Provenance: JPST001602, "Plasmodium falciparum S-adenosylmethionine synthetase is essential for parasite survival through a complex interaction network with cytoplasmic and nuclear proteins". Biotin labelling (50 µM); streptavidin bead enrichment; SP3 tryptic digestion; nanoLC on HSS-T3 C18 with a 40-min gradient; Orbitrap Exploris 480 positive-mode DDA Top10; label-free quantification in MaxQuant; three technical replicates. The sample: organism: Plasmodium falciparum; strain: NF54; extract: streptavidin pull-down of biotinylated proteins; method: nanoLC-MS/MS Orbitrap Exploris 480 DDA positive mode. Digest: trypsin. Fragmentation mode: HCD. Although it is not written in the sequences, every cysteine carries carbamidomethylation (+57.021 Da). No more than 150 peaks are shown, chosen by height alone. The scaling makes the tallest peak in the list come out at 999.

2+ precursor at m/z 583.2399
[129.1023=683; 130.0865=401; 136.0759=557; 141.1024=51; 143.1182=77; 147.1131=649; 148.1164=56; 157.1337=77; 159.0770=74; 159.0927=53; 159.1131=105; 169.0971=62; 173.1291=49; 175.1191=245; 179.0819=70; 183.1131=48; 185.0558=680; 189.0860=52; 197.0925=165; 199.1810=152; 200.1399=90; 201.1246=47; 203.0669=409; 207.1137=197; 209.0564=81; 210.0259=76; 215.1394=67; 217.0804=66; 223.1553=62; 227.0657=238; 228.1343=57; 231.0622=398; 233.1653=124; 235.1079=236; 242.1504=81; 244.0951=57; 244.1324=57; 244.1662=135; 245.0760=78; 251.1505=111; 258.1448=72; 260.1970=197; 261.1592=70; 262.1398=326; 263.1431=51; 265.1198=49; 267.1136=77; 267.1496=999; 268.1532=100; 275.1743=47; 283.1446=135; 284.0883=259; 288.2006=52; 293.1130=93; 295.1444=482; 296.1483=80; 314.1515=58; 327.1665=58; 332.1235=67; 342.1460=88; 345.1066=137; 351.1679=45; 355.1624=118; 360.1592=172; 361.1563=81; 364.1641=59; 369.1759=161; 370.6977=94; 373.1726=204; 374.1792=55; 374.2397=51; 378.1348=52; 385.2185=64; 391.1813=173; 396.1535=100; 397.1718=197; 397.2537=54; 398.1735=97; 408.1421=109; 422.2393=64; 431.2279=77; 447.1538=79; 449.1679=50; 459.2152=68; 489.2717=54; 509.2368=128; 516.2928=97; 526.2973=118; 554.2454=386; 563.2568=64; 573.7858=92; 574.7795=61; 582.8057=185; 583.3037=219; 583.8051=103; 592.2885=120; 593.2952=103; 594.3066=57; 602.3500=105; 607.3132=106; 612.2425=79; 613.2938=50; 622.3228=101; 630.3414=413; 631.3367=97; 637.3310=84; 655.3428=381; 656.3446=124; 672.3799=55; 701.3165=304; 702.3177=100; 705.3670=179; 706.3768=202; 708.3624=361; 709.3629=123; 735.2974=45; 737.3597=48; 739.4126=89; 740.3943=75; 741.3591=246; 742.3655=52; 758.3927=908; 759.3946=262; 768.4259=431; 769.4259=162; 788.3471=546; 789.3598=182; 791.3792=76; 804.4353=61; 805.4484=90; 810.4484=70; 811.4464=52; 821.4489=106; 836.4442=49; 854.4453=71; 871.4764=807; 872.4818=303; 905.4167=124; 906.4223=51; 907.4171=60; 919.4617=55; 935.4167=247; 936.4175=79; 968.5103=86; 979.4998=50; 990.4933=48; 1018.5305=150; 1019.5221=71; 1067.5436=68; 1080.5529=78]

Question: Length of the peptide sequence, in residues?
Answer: A total of 9 residues.

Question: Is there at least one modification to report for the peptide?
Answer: None to report.

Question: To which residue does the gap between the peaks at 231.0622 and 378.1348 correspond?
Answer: The gap is 147.0726, which matches phenylalanine (F), residue mass 147.0684.

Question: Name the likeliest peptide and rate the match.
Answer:
1) DDFSFYEDK | 0.99

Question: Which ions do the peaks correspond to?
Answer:
129.1023 → y1-H2O
147.1131 → y1
136.0759 → Y immonium
788.3471 → y6
203.0669 → a2
130.0865 → y1-NH3
231.0622 → b2
554.2454 → y4
262.1398 → y2
701.3165 → y5
935.4167 → y7
373.1726 → y3-H2O
391.1813 → y3
408.1421 → int YED
702.3177 → y5 iso1
398.1735 → int SFY
936.4175 → y7 iso1
447.1538 → b4-H2O
244.1324 → y2-H2O
148.1164 → y1 iso1
374.1792 → y3-H2O iso1
378.1348 → b3
263.1431 → y2 iso1

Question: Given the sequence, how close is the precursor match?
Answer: Expected m/z 583.2378; deviation +3.5 ppm.

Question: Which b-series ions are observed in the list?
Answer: b2 and b3.